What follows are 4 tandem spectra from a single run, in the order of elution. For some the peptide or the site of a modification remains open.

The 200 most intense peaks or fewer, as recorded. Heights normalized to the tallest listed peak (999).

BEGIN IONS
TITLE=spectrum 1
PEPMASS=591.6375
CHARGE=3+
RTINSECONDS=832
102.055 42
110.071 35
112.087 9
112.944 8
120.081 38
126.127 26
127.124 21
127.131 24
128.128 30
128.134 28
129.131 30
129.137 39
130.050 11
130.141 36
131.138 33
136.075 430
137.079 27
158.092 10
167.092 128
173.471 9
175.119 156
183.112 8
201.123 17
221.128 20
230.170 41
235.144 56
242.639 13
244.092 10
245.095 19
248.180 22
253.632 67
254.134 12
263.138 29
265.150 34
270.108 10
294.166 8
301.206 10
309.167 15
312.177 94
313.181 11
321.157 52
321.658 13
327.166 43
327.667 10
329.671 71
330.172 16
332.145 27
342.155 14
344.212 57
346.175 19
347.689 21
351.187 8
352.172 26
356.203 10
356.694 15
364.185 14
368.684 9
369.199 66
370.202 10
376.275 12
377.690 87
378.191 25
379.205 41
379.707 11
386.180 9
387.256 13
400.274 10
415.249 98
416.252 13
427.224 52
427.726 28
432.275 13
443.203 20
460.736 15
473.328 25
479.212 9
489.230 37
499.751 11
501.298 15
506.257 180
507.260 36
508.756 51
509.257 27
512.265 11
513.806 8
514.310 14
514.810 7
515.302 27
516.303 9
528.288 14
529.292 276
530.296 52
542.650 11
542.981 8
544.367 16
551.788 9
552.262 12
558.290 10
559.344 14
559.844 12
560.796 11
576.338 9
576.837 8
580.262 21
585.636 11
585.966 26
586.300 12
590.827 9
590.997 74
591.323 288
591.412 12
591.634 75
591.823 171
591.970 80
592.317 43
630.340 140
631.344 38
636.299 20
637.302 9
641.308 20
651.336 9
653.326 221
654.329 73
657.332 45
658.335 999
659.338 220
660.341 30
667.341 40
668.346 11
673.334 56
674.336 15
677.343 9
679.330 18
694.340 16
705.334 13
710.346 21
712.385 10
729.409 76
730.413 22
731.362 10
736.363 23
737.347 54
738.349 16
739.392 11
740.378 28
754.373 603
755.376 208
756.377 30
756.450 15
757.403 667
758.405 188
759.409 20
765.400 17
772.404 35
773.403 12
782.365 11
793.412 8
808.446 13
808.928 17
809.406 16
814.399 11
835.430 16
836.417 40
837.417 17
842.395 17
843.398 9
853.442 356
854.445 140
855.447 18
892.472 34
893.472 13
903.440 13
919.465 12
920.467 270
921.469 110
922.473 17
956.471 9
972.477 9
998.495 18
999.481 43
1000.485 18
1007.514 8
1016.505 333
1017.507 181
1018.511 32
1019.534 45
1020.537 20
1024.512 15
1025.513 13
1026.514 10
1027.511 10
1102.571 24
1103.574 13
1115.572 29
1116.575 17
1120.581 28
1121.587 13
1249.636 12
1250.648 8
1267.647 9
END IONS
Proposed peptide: [TMT6plex]-NANEVYVTFHH[Carbamidomethyl]R (70%); else none of these (30%)
What each peak is: Imm-E at 102.055, Imm-H at 110.071, Imm-R-NH3 at 112.087, Imm-F at 120.081, tag reporter at 126.127, tag reporter at 127.124, tag reporter at 127.131, tag reporter at 128.128, tag reporter at 128.134, tag reporter at 129.131, tag reporter at 129.137, tag reporter at 130.141, tag reporter at 131.138, Imm-Y at 136.075, Imm-Y 13C at 137.079, y1-NH3 at 158.092, y1 at 175.119, int VT-H2O at 183.112, int VT at 201.123, cleaved tag at 230.170, int VY-CO at 235.144, int NE at 244.092, y3²⁺ at 253.632, y3²⁺ 13C at 254.134, int VY at 263.138, y4²⁺ at 327.166, y4²⁺ 13C at 327.667, int HH[Carbamidomethyl] at 332.145, b1 at 344.212, int YVT-H2O at 346.175, y2-H2O at 351.187, y2-NH3 at 352.172, int YVT at 364.185, y5-H2O²⁺ at 368.684, y2 at 369.199, y2 13C at 370.202, y5²⁺ at 377.690, y5²⁺ 13C at 378.191, int TFH at 386.180, a2 at 387.256, b2 at 415.249, b2 13C at 416.252, y6²⁺ at 427.224, y6²⁺ 13C at 427.726, int FHH[Carbamidomethyl] at 479.212, y3-NH3 at 489.230, y7-H2O²⁺ at 499.751, a3 at 501.298, y3 at 506.257, y3 13C at 507.260, y7²⁺ at 508.756, y7²⁺ 13C at 509.257, b3-NH3 at 512.265, b3 at 529.292, b3 13C at 530.296, y8²⁺ at 558.290, int TFHH[Carbamidomethyl] at 580.262, precursor-H2O³⁺ at 585.636, precursor-NH3³⁺ at 585.966, precursor-NH3³⁺ 13C at 586.300, precursor³⁺ at 591.634, precursor³⁺ 13C at 591.970, a4 at 630.340, a4 13C at 631.344, y4-NH3 at 636.299, y4-NH3 13C at 637.302, b4-NH3 at 641.308, y4 at 653.326, y4 13C at 654.329, b4 at 658.335, b4 13C at 659.338, b4 13C2 at 660.341, b10-NH3²⁺ at 694.340, a5 at 729.409, a5 13C at 730.413, y5-H2O at 736.363, y5-NH3 at 737.347, y5-NH3 13C at 738.349, b5-H2O at 739.392, b5-NH3 at 740.378, y5 at 754.373, y5 13C at 755.376, y5 13C2 at 756.377, b5 at 757.403, b5 13C at 758.405, b5 13C2 at 759.409, y6-H2O at 835.430, y6-NH3 at 836.417, y6-NH3 13C at 837.417, y6 at 853.442, y6 13C at 854.445, y6 13C2 at 855.447, a6 at 892.472, a6 13C at 893.472, b6-NH3 at 903.440, b6 at 920.467, b6 13C at 921.469, b6 13C2 at 922.473, y7-H2O at 998.495, y7-NH3 at 999.481, y7-NH3 13C at 1000.485, y7 at 1016.505, y7 13C at 1017.507, y7 13C2 at 1018.511, b7 at 1019.534, b7 13C at 1020.537, b8-H2O at 1102.571, b8-H2O 13C at 1103.574, y8 at 1115.572, y8 13C at 1116.575, b8 at 1120.581, b8 13C at 1121.587, b9-H2O at 1249.636, b9-H2O 13C at 1250.648, b9 at 1267.647

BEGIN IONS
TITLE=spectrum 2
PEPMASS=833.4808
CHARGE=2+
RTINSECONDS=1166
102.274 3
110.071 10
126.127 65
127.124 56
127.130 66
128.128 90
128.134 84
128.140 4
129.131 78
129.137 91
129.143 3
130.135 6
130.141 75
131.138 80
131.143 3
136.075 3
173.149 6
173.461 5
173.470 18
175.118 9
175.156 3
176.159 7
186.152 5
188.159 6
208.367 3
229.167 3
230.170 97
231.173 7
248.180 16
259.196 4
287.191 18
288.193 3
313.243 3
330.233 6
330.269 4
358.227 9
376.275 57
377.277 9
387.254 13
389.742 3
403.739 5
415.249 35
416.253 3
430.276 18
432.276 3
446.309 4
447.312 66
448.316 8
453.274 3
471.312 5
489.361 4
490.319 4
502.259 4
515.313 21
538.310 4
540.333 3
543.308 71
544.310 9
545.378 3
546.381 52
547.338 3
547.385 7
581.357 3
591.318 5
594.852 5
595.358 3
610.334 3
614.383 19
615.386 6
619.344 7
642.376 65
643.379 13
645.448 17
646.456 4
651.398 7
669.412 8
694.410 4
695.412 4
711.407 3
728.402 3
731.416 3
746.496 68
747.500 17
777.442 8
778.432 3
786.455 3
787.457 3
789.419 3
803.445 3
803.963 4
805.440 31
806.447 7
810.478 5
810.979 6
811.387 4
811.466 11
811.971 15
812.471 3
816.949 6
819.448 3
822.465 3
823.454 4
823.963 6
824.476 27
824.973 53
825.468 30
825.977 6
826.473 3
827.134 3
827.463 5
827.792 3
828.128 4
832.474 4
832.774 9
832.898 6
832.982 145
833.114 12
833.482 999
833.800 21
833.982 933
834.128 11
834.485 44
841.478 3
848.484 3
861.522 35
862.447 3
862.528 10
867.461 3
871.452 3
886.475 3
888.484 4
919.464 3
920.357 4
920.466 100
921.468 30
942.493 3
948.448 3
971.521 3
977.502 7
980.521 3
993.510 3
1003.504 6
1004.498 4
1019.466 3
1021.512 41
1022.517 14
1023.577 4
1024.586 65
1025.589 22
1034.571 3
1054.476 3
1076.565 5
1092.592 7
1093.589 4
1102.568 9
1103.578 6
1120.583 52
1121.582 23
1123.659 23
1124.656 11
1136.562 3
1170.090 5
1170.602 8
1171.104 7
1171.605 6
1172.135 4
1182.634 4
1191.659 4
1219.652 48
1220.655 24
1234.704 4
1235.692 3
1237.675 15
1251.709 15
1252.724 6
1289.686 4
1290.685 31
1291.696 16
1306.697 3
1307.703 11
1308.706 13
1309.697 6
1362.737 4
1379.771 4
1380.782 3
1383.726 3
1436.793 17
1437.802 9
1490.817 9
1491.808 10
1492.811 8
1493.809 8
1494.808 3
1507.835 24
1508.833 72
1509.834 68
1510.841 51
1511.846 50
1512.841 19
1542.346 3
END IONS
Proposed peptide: [TMT6plex]-GQQVYN[Deamidated]TVVAK[TMT6plex] (99%)
Modifications: a TMT 6/10/11-plex tag on the N-terminus, deamidation on N6 and a TMT 6/10/11-plex tag on K11
Matched intensity: 79%
Bonds covered: 10 of 10
From protein: Carboxylic ester hydrolase (CTHT_0020750, G0S3E7)
Location: 285-295
Order taken from the database: none
What each peak is: tag reporter at 126.127, tag reporter at 127.124, tag reporter at 127.130, tag reporter at 128.128, tag reporter at 128.134, tag reporter at 128.140, tag reporter at 129.131, tag reporter at 129.137, tag reporter at 129.143, tag reporter at 130.135, tag reporter at 130.141, tag reporter at 131.138, tag reporter at 131.143, Imm-Y at 136.075, cleaved tag at 230.170, cleaved tag 13C at 231.173, a1 at 259.196, b1 at 287.191, b1 13C at 288.193, y1 at 376.275, y1 13C at 377.277, a2 at 387.254, b2 at 415.249, b2 13C at 416.253, y2 at 447.312, y2 13C at 448.316, a3 at 515.313, b3 at 543.308, b3 13C at 544.310, y3 at 546.381, y3 13C at 547.385, a4 at 614.383, a4 13C at 615.386, b4 at 642.376, b4 13C at 643.379, y4 at 645.448, y4 13C at 646.456, y5 at 746.496, y5 13C at 747.500, a5 at 777.442, b5 at 805.440, b5 13C at 806.447, precursor-H2O²⁺ at 824.476, precursor-NH3²⁺ at 824.973, precursor-NH3²⁺ 13C at 825.468, precursor-NH3²⁺ 13C2 at 825.977, precursor-NH3²⁺ 13C3 at 826.473, precursor²⁺ at 833.482, precursor²⁺ 13C at 833.982, precursor²⁺ 13C2 at 834.485, y6 at 861.522, y6 13C at 862.528, b6 at 920.466, b6 13C at 921.468, b7-H2O at 1003.504, b7 at 1021.512, b7 13C at 1022.517, y7 at 1024.586, y7 13C at 1025.589, a8 at 1092.592, a8 13C at 1093.589, b8-H2O at 1102.568, b8-H2O 13C at 1103.578, b8 at 1120.583, b8 13C at 1121.582, y8 at 1123.659, y8 13C at 1124.656, a9 at 1191.659, b9 at 1219.652, b9 13C at 1220.655, y9 at 1251.709, b10 at 1290.685, b10 13C at 1291.696, y10-NH3 at 1362.737, y10 at 1379.771, y10 13C at 1380.782

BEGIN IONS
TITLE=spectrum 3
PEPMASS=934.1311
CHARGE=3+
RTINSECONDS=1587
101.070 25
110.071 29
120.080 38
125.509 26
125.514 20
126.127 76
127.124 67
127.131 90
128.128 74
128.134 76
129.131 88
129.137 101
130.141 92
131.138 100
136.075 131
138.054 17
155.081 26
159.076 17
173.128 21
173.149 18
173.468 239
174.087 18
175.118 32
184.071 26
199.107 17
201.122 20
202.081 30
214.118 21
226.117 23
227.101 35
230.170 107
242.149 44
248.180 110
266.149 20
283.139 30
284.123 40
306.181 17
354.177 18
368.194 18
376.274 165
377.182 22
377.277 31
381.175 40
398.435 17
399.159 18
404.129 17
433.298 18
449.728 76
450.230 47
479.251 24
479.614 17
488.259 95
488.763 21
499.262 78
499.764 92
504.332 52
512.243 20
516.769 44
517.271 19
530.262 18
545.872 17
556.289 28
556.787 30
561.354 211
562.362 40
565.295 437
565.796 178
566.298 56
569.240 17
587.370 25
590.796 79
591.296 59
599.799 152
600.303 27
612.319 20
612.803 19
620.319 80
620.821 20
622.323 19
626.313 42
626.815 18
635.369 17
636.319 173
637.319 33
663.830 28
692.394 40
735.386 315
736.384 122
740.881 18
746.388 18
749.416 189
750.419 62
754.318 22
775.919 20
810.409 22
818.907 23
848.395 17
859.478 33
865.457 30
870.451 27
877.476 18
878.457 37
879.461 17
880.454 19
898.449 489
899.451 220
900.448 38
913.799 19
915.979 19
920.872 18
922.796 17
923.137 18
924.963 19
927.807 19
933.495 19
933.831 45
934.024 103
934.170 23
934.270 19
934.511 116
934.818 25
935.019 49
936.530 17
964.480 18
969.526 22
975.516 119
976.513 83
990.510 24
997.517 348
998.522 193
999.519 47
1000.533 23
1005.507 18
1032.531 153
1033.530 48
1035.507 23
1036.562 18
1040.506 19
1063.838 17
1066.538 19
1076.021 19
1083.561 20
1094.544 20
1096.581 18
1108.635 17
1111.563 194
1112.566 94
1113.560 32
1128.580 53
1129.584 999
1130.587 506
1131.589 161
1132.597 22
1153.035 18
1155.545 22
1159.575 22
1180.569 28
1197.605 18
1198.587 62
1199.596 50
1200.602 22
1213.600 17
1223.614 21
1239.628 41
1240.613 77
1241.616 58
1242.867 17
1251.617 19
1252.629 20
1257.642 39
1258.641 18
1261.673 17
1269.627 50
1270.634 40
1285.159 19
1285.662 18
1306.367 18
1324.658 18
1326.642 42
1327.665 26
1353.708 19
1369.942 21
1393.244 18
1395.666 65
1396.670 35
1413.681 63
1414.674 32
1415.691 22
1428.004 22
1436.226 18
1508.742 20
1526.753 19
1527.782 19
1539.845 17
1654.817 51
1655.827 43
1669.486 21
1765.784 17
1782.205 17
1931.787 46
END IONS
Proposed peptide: [TMT6plex]-GSFDVYVNSAGSLQP[Oxidation]GPEGMGQK[TMT6plex] at M+1 (90%)
Modifications: a TMT 6/10/11-plex tag on the N-terminus, oxidation on P15 and a TMT 6/10/11-plex tag on K23
Matched intensity: 50%
Bonds covered: 20 of 22
From protein: cAMP-dependent protein kinase regulatory subunit (CTHT_0052350, G0SDM9)
Location: 176-198
Order taken from the database: G1-S2, F3-D4
What each peak is: Imm-Q at 101.070, Imm-F at 120.080, tag reporter at 126.127, tag reporter at 127.124, tag reporter at 127.131, tag reporter at 128.128, tag reporter at 128.134, tag reporter at 129.131, tag reporter at 129.137, tag reporter at 130.141, tag reporter at 131.138, Imm-Y at 136.075, int GP at 155.081, int SA at 159.076, int SL-CO at 173.128, int NS-CO at 174.087, int NS-H2O at 184.071, int PE-CO at 199.107, int SL at 201.122, int NS at 202.081, int VN at 214.118, int PE at 227.101, cleaved tag at 230.170, int LQ at 242.149, int GPE at 284.123, y1 at 376.274, int YVN at 377.182, y1 13C at 377.277, y7-H2O²⁺ at 479.251, y7²⁺ at 488.259, y7²⁺ 13C at 488.763, y2 at 504.332, y8²⁺ at 516.769, y8²⁺ 13C at 517.271, y3 at 561.354, y3 13C at 562.362, b4 at 636.319, b4 13C at 637.319, y4 at 692.394, b5 at 735.386, b5 13C at 736.384, y5 at 749.416, y5 13C at 750.419, a6 at 870.451, y6 at 878.457, y6 13C at 879.461, b6 at 898.449, b6 13C at 899.451, b6 13C2 at 900.448, precursor-H2O³⁺ at 927.807, a7 at 969.526, y7 at 975.516, y7 13C at 976.513, b7 at 997.517, b7 13C at 998.522, b7 13C2 at 999.519, y8 at 1032.531, y8 13C at 1033.530, a8 at 1083.561, b8 at 1111.563, b8 13C at 1112.566, b8 13C2 at 1113.560, b9-H2O at 1180.569, b9 at 1198.587, b9 13C at 1199.596, b9 13C2 at 1200.602, y21²⁺ at 1213.600, b10-H2O at 1251.617, b10-H2O 13C at 1252.629, b10 at 1269.627, b10 13C at 1270.634, b11 at 1326.642, b12-H2O at 1395.666, b12-H2O 13C at 1396.670, b12 at 1413.681, b12 13C at 1414.674, b13-H2O at 1508.742, b13 at 1526.753, b14 at 1654.817, b14 13C at 1655.827

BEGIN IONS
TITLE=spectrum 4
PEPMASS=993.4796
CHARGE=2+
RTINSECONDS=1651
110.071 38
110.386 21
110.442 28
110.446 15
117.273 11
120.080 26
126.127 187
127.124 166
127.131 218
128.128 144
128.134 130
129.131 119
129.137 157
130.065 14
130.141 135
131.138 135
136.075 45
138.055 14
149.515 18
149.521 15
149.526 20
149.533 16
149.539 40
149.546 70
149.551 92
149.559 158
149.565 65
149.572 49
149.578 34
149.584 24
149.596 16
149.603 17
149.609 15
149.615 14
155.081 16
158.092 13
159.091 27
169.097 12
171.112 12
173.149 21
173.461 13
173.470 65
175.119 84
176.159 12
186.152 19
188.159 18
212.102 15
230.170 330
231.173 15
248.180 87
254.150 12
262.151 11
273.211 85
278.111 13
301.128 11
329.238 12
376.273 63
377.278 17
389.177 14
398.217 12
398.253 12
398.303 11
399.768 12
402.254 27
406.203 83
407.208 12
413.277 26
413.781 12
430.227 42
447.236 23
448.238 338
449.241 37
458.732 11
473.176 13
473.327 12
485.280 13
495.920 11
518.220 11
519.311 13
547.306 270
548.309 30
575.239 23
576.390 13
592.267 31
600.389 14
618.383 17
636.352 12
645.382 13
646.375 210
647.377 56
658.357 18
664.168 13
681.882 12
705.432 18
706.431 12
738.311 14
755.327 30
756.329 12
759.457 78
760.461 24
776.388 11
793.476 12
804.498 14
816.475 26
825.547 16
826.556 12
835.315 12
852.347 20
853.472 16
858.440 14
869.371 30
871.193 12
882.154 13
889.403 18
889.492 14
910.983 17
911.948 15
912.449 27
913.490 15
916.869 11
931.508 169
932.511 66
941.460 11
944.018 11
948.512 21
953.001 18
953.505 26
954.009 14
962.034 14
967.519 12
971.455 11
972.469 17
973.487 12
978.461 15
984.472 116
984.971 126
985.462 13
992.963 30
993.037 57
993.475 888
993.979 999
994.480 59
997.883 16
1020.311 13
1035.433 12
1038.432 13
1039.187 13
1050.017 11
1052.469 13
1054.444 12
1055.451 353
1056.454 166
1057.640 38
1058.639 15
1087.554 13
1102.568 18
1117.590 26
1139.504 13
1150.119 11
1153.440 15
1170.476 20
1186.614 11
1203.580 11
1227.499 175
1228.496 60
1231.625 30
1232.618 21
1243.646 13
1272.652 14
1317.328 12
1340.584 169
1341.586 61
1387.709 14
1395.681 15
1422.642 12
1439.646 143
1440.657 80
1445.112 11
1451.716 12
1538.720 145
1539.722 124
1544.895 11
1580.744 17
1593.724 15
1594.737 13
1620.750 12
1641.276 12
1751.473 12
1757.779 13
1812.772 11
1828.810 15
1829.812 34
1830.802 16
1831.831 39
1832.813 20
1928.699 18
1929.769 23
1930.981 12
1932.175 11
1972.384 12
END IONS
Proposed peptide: [TMT6plex]-W[Dioxidation]VVIGDWNYGEGSSR (90%)
Modifications: a TMT 6/10/11-plex tag on the N-terminus and dioxidation on W1
Matched intensity: 73%
Bonds covered: 13 of 14
From protein: Aconitate hydratase, mitochondrial (CTHT_0048840, G0SB45)
Location: 641-655
Order taken from the database: G12-S13
What each peak is: tag reporter at 126.127, tag reporter at 127.124, tag reporter at 127.131, tag reporter at 128.128, tag reporter at 128.134, tag reporter at 129.131, tag reporter at 129.137, tag reporter at 130.141, tag reporter at 131.138, Imm-Y at 136.075, y1-NH3 at 158.092, Imm-W at 159.091, int IG at 171.112, y1 at 175.119, cleaved tag at 230.170, cleaved tag 13C at 231.173, y2 at 262.151, int NY at 278.111, int WN at 301.128, y4-NH3 at 389.177, y4 at 406.203, y4 13C at 407.208, b1 at 448.238, b1 13C at 449.241, int GDWN at 473.176, y5-NH3 at 518.220, a2 at 519.311, b2 at 547.306, b2 13C at 548.309, y6-NH3 at 575.239, y6 at 592.267, a3 at 618.383, b3 at 646.375, b3 13C at 647.377, y7 at 755.327, y7 13C at 756.329, b4 at 759.457, b4 13C at 760.461, b5 at 816.475, y8-NH3 at 852.347, y8 at 869.371, b6-H2O at 913.490, b6 at 931.508, b6 13C at 932.511, precursor-H2O²⁺ at 984.472, precursor-H2O²⁺ 13C at 984.971, precursor²⁺ at 993.475, precursor²⁺ 13C at 993.979, precursor²⁺ 13C2 at 994.480, y9-NH3 at 1038.432, y9 at 1055.451, y9 13C at 1056.454, b7 at 1117.590, y10-NH3 at 1153.440, y10 at 1170.476, y11 at 1227.499, y11 13C at 1228.496, b8 at 1231.625, b8 13C at 1232.618, y12 at 1340.584, y12 13C at 1341.586, y13 at 1439.646, y13 13C at 1440.657, b10 at 1451.716, y14 at 1538.720, y14 13C at 1539.722, b11 at 1580.744, b12-NH3 at 1620.750

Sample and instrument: Sample origin: Thermochaetoides thermophila. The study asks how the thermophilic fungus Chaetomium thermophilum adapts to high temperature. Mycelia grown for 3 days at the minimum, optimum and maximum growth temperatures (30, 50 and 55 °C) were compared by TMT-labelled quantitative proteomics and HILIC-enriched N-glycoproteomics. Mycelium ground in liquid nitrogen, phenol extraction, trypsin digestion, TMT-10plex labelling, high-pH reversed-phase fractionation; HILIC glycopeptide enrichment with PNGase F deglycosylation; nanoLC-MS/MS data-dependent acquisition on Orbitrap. The proteins underwent trypsin digestion. Fragmentation: HCD; instrument: Q Exactive Plus.